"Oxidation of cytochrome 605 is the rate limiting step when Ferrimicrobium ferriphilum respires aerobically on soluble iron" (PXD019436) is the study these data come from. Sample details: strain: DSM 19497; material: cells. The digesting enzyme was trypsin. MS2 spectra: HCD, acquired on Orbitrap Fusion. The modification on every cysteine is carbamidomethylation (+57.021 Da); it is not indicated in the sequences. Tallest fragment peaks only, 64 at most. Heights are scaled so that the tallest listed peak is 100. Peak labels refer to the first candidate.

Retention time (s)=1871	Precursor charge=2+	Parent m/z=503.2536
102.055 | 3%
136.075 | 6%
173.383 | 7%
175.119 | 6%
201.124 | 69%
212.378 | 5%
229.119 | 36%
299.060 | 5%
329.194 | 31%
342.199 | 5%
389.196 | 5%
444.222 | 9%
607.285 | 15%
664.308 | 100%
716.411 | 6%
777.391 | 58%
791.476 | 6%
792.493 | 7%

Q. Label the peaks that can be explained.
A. 175.119 y1 +R; 329.194 y3 +GP; 444.222 y4 +D; 607.285 y5 +Y; 664.308 y6 +G; 777.391 y7 +L; 389.196 y7 2+; 229.119 b2 +DL; 342.199 b3 +L; 201.124 a2; 136.075 Imm-Y

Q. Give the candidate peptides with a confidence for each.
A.
* DLLGYDGPR (0.99)

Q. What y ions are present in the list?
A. y1, y3, y4, y5, y6 and y7.

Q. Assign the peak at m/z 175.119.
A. That peak, m/z 175.119, is y1: the last residue (R), charge 1+.